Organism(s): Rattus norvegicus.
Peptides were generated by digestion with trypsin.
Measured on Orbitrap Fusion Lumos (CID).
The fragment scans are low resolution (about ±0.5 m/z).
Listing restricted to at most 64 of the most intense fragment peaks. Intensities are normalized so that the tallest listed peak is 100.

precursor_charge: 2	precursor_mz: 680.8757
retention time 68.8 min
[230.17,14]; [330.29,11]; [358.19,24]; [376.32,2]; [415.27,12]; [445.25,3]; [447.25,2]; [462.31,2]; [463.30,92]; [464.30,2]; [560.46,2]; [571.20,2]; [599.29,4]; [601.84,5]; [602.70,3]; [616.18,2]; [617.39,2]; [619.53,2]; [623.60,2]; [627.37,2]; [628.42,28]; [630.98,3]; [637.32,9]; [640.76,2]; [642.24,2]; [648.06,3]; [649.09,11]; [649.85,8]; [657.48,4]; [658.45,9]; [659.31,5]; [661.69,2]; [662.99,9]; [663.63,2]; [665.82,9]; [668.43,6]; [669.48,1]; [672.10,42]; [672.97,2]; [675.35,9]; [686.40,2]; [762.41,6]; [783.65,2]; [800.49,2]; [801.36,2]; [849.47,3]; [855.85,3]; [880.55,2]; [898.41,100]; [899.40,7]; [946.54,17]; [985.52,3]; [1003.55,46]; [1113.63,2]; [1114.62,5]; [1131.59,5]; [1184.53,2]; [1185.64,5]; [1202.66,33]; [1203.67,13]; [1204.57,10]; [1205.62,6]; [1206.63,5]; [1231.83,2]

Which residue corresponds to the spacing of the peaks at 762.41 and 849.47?
The gap amounts to 87.06; the matching residue is serine (S) at residue mass 87.03.

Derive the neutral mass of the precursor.
1359.737 Da, i.e. (m/z − 1.00728) × 2.

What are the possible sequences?
  [TMT6plex]-QGPSSPDK[TMT6plex]S: secure

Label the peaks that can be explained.
a1	330.29
b1	358.19
b2	415.27
y2-H2O	445.25
y2	463.30
y2 isotope	464.30
b4	599.29
b8++	628.42
y4-H2O	657.48
y4-NH3 or a5	658.45
b5-H2O	668.43
prec-H2O++	672.10
y4	675.35
b5	686.40
y5	762.41
y6	849.47
b7	898.41
b7 isotope	899.40
y7	946.54
y8-H2O	985.52
y8	1003.55

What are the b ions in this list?
b1, b2, b4, b5, b7 and b8.

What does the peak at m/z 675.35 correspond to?
The peak at m/z 675.35 belongs to y4, i.e. the last 4 residues (PDKS), charge 1+.